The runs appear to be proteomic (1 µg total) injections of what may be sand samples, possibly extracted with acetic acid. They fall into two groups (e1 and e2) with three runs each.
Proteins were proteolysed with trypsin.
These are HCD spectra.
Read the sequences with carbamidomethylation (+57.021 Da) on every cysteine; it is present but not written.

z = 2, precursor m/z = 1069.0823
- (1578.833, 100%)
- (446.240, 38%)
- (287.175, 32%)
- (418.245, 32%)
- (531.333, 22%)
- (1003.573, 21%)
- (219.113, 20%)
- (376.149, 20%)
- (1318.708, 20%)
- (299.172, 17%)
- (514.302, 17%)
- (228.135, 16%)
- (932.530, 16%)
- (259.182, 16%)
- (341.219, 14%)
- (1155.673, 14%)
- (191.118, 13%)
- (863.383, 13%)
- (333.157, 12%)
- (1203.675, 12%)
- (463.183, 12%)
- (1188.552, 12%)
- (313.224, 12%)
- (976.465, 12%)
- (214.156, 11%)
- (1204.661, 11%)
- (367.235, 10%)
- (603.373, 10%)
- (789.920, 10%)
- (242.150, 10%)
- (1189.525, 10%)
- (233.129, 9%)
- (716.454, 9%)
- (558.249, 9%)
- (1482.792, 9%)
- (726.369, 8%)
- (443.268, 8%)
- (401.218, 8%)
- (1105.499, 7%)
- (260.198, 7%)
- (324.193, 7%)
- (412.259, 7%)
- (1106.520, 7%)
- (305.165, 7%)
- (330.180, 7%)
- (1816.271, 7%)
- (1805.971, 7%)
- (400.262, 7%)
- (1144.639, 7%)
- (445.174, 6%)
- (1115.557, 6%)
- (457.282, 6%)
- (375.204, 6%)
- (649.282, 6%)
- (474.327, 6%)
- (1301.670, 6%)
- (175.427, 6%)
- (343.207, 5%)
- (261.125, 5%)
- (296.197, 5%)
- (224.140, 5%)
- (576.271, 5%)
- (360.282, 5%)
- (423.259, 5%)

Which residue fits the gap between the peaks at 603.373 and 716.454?
Observed difference: 113.081. Matching residue: leucine or isoleucine (L/I). Residue mass: 113.084.

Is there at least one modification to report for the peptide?
None to report.

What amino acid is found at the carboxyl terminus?
It is lysine (K).

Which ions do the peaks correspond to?
260.198 -> y2 +LK | 474.327 -> y4 +TI | 603.373 -> y5 +E | 716.454 -> y6 +I | 932.530 -> y8 +TD | 1003.573 -> y9 +A | 1203.675 -> y11 +SI | 1318.708 -> y12 +D | 1578.833 -> y14 +PY | 789.920 -> y14(2+) | 1805.971 -> y17 +GGL | 219.113 -> b2 +AF | 446.240 -> b5 +IGG | 1301.670 -> y12-NH3 | 191.118 -> a2 | 418.245 -> a5 | 228.135 -> int IGG | 341.219 -> int IGGL | 375.204 -> int FIGG | 376.149 -> int PYD | 463.183 -> int PYDS | 576.271 -> int PYDSI

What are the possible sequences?
AFIGGLPYDSIATDIETILK
ID confidence: 0.99

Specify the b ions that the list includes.
b2 and b5.

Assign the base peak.
At m/z 1578.833: y14, corresponding to the last 14 residues (PYDSIATDIETILK), charge 1+.